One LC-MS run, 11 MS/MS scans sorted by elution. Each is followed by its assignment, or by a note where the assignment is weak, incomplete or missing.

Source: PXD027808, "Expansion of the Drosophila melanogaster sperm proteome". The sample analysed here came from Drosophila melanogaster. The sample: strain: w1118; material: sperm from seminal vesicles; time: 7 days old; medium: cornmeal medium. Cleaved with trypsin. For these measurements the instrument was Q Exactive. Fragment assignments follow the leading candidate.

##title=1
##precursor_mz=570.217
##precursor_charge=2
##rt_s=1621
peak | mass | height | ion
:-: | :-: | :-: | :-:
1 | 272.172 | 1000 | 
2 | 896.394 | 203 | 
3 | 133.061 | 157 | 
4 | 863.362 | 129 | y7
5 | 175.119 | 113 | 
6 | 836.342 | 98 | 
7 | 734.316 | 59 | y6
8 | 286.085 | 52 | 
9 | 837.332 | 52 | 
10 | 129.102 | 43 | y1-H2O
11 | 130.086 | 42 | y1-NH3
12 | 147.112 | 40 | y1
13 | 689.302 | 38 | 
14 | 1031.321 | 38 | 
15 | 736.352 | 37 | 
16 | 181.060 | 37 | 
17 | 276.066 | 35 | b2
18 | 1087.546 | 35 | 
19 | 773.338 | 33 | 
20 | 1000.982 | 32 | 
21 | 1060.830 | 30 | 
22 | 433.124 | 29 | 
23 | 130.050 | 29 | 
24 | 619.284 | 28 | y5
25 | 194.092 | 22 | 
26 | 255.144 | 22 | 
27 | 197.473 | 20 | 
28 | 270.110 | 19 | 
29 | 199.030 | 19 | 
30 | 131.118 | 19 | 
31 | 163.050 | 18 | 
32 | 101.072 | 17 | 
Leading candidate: DC[+57.0215]EDDEEVK selected as M+1, 0.90

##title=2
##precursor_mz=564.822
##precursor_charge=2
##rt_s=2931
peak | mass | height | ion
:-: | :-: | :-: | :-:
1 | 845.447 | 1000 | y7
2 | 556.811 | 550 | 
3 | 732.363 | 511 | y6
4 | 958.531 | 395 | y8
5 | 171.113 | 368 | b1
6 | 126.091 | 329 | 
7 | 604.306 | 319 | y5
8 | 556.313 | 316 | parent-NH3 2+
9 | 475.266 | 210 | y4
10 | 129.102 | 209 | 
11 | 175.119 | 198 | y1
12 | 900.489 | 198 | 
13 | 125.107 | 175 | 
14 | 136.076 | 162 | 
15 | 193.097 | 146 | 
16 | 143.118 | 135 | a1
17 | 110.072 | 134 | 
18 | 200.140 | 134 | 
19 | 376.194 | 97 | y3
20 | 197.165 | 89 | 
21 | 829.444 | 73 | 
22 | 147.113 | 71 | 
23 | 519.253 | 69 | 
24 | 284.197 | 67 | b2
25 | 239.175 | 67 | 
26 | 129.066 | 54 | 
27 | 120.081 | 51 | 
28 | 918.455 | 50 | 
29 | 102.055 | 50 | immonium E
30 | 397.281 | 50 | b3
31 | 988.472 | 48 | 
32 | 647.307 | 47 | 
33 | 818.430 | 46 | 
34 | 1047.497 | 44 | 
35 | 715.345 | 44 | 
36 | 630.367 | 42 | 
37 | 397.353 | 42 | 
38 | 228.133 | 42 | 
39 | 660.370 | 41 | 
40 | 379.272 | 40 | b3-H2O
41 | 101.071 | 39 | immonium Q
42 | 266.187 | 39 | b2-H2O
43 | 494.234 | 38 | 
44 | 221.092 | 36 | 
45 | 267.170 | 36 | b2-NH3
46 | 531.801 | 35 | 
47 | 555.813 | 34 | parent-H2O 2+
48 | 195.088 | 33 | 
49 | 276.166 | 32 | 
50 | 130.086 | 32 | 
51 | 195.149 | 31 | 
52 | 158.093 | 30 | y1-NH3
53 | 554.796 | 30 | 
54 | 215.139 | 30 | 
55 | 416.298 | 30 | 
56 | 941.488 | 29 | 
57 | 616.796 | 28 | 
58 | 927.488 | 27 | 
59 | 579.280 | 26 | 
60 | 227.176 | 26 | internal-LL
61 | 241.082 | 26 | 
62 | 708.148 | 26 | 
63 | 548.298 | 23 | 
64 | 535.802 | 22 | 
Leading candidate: [+42.0106]-KLLQEVSNR, 0.90

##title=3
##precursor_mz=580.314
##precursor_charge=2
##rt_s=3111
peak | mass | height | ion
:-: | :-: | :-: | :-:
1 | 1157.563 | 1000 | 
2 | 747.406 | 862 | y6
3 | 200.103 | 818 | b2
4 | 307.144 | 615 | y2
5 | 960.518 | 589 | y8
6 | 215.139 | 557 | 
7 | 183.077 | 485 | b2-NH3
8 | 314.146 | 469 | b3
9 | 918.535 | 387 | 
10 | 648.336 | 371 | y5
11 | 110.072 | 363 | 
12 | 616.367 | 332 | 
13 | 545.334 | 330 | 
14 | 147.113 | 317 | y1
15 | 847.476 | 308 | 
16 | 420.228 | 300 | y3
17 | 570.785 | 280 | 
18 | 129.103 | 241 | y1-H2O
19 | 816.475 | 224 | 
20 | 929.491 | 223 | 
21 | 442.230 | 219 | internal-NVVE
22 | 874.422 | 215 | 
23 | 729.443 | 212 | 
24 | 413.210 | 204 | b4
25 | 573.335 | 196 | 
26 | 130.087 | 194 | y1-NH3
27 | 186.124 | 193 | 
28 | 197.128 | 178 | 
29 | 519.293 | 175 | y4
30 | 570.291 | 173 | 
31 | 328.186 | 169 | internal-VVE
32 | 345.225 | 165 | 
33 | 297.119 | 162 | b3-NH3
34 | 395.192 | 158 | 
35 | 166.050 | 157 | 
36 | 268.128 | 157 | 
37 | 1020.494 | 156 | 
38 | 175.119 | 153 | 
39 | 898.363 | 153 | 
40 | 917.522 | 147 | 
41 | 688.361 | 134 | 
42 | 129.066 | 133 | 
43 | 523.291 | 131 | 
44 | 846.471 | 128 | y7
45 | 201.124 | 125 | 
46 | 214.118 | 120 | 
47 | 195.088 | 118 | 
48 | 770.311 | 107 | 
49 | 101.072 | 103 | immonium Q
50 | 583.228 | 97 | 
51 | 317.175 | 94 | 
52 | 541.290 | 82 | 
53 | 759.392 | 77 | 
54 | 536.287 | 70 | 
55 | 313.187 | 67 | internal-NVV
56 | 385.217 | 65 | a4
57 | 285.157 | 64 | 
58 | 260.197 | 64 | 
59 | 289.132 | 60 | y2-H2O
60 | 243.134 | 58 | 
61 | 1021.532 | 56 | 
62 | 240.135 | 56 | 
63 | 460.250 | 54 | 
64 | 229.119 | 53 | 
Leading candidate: AQNVVEVLC[+57.0215]K, 0.99

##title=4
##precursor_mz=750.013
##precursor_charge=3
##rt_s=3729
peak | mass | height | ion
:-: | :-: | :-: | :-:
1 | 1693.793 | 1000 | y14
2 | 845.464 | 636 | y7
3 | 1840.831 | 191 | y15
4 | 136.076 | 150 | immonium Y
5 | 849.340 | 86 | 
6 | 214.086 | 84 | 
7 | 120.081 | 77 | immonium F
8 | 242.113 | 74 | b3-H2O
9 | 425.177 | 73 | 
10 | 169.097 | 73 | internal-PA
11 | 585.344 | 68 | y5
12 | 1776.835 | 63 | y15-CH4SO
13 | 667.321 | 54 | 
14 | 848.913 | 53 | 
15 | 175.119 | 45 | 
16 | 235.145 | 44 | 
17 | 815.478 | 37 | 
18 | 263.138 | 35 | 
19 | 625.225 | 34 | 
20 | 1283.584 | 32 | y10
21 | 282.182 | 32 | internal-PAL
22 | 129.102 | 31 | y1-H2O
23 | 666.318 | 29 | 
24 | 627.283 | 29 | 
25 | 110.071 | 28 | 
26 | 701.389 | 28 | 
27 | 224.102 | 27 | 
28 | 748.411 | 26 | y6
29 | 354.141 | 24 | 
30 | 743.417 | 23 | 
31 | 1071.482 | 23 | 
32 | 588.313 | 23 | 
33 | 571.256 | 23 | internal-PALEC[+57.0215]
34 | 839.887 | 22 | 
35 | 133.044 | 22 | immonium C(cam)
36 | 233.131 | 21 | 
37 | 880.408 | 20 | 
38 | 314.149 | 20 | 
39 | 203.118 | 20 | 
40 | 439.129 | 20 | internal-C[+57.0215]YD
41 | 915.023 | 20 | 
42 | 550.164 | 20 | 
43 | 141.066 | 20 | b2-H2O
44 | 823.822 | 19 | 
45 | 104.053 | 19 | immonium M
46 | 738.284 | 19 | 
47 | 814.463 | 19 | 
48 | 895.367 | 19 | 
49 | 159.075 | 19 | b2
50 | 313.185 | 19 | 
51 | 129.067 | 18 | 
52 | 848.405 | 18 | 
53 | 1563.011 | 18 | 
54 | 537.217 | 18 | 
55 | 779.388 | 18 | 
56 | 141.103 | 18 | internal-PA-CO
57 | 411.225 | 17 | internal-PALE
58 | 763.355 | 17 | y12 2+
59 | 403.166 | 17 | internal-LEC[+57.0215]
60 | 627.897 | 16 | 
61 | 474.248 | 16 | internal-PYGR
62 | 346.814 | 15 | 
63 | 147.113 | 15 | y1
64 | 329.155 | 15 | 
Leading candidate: GTTFM[+15.9949]PALEC[+57.0215]YDPYGRPQK selected as M+1, 0.98

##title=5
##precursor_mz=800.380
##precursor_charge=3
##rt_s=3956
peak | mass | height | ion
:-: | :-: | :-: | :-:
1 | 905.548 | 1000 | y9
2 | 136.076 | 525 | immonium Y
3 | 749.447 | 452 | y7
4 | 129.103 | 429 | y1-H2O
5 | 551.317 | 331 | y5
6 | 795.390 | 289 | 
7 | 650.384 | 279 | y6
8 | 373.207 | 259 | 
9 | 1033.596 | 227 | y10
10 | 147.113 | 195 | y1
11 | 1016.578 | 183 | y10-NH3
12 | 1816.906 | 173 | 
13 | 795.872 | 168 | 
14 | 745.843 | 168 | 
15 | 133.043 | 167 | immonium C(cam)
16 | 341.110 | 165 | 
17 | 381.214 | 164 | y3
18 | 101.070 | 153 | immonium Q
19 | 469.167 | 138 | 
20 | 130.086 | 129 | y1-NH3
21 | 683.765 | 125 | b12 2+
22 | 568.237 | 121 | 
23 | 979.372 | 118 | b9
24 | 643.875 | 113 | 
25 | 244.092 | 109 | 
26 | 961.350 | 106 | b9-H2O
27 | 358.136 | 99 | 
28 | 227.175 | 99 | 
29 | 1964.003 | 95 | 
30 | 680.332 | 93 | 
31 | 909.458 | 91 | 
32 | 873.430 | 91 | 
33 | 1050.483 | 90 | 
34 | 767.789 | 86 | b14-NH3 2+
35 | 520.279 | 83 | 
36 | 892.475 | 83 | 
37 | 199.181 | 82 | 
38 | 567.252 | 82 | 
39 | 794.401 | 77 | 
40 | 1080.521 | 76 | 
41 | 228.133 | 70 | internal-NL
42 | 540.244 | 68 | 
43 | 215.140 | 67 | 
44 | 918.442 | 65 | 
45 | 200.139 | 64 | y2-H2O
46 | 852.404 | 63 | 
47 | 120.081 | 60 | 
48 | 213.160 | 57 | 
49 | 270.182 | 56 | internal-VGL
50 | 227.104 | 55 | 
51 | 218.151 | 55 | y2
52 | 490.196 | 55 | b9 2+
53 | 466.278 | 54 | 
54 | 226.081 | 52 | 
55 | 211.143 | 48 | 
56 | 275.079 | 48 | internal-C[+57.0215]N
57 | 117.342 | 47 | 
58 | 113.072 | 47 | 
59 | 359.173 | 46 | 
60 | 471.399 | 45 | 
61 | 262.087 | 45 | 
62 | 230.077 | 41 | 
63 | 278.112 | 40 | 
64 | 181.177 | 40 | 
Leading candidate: KSEDGSC[+57.0215]NTC[+57.0215]NLQGVVVGLYAK, 0.90

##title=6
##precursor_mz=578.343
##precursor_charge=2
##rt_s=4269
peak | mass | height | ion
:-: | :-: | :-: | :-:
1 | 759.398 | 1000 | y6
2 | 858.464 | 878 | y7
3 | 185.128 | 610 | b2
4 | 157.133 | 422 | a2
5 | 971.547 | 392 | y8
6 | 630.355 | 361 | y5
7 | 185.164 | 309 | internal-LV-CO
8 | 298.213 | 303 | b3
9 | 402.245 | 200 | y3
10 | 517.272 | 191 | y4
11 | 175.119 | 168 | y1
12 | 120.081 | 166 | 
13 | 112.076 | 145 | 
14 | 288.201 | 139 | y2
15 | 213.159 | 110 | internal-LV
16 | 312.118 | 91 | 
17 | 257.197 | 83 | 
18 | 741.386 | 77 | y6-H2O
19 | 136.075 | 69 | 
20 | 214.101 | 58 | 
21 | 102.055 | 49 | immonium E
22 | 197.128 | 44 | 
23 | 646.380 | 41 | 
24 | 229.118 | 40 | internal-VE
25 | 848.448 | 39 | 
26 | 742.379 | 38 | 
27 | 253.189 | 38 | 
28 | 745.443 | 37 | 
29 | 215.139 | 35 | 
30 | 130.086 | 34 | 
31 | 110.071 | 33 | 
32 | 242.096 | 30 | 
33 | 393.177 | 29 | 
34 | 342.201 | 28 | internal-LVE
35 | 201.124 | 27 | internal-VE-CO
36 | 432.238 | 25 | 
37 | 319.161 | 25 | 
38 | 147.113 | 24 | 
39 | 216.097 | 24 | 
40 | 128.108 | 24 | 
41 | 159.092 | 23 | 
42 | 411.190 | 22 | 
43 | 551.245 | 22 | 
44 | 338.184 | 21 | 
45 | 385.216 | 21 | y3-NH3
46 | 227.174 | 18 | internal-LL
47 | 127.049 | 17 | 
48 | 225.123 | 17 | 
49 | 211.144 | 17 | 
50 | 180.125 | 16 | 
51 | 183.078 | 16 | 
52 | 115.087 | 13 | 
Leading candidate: ALLVEIN[+0.9840]NLR, 0.98

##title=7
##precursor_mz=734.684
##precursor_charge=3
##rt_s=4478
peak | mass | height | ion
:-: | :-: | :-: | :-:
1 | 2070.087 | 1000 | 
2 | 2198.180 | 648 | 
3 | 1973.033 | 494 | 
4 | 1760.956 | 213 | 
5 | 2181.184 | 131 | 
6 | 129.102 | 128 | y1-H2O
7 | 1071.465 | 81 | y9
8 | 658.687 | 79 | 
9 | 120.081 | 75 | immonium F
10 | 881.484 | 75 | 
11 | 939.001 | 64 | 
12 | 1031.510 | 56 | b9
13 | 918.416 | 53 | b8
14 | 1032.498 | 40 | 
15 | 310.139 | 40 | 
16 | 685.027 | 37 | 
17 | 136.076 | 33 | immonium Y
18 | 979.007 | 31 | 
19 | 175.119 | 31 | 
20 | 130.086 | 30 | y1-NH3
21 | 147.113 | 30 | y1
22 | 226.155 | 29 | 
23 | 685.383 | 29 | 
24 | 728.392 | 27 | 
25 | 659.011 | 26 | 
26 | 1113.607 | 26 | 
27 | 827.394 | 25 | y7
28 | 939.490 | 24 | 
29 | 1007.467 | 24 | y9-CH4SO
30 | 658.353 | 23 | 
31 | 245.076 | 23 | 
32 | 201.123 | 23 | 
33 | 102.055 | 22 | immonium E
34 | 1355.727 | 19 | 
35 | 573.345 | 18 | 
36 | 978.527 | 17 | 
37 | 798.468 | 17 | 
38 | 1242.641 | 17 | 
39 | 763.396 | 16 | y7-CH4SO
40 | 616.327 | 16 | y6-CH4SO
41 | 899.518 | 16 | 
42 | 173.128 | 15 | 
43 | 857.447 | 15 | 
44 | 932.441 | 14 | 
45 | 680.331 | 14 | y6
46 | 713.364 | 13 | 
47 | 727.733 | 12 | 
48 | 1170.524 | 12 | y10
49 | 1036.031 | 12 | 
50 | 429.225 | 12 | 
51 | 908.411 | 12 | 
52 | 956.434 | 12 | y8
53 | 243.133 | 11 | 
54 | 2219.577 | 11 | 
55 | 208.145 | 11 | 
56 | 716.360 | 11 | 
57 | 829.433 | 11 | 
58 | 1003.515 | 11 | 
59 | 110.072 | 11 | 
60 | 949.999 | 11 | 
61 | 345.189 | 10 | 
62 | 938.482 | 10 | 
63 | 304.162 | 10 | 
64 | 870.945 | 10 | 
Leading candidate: VKGPEYDELVDEFM[+15.9949]ESAVK selected as M+1, 0.90

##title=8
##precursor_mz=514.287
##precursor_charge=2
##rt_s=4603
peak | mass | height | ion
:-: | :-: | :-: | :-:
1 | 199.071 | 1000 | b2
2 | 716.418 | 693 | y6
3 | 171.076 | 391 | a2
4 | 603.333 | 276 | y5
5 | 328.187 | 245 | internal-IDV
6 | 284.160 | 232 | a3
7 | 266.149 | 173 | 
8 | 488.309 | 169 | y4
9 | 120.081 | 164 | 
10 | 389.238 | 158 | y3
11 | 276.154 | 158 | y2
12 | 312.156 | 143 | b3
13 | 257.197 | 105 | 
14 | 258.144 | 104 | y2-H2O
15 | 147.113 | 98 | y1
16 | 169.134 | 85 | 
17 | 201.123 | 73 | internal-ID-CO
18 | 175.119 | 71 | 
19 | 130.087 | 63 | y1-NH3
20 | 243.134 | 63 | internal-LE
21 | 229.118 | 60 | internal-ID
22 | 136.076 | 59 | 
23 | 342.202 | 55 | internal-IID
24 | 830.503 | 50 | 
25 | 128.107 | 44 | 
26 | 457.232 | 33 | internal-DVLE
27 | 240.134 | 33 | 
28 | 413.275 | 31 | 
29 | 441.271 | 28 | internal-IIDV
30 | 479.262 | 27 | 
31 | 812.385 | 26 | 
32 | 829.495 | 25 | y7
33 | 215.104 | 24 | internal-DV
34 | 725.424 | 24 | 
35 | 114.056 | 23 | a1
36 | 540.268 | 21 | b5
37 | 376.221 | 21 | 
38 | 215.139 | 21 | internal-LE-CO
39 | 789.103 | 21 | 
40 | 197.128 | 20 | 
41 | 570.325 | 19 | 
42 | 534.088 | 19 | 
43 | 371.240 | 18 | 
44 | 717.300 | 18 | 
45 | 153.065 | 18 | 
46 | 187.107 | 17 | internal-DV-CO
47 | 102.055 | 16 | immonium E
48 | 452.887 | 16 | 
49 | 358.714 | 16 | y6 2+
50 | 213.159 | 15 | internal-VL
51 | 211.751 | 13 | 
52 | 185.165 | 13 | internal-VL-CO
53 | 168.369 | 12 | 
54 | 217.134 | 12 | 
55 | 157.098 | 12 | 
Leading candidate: [+26.0157]-DGIIDVLEK, 0.90

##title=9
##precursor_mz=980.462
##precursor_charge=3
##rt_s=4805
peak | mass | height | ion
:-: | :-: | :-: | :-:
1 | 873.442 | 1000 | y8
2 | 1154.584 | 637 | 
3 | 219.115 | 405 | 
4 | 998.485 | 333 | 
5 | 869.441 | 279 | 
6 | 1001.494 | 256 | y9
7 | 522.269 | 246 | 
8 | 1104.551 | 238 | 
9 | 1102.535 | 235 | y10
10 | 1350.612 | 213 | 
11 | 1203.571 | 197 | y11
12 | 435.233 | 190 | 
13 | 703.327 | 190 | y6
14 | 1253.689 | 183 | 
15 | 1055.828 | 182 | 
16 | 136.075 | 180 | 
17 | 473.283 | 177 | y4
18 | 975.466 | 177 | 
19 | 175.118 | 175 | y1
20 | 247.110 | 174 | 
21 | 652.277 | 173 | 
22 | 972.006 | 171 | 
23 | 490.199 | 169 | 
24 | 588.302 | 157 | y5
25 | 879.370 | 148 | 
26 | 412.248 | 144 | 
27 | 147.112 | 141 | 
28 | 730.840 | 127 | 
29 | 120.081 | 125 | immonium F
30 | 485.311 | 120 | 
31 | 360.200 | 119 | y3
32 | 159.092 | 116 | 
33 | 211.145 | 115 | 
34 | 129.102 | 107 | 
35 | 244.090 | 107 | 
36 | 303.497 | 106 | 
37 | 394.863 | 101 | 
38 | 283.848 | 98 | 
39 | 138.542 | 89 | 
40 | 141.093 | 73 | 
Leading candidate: VDKHFSPLFGSEDEFTTQGLDDLANR selected as M+1, 0.90

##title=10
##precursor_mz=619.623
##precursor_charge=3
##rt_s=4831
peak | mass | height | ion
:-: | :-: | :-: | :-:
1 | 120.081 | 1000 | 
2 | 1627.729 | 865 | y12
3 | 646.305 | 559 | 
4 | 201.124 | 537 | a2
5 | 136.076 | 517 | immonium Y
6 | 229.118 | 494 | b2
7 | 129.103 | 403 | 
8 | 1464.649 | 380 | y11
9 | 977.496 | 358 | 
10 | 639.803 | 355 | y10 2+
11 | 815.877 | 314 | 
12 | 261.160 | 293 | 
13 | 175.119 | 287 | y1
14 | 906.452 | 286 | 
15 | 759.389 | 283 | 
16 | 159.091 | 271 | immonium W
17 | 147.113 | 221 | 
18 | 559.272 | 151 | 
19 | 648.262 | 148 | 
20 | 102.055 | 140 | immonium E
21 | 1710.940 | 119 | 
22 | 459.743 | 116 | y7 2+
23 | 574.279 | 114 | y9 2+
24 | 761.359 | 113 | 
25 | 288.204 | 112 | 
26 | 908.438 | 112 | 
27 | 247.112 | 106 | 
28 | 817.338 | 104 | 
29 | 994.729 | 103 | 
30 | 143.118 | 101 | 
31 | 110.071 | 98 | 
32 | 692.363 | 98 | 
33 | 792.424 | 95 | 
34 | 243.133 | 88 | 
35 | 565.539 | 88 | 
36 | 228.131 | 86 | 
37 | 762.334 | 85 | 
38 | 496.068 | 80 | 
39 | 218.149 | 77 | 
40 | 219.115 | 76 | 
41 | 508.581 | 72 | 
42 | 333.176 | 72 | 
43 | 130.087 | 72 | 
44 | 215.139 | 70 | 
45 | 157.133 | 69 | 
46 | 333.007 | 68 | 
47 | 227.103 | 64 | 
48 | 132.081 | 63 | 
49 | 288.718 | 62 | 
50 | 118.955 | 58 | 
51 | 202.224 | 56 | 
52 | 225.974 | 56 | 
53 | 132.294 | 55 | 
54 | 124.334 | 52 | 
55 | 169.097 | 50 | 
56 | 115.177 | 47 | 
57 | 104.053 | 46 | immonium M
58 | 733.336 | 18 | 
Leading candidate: VEYWMNDVLDEMRR selected as M+1, 0.80; or another sequence or form, 0.20

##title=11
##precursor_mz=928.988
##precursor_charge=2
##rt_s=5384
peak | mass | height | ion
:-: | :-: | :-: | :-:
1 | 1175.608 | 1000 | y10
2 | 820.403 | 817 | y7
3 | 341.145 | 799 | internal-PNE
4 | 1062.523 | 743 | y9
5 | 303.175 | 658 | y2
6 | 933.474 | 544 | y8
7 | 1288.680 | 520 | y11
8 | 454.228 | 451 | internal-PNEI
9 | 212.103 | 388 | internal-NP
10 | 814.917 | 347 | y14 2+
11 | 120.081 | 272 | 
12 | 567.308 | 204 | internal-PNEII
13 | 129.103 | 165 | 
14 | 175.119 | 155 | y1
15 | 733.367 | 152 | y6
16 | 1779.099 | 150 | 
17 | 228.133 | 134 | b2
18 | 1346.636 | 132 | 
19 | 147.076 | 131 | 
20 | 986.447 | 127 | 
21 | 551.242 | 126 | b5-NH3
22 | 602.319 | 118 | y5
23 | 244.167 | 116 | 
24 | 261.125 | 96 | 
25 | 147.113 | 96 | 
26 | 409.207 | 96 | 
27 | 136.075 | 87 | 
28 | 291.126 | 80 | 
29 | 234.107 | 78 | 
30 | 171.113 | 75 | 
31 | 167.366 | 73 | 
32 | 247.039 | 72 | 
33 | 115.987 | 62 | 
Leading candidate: LNPNEIIELSMAIDQR selected as M+1, 0.99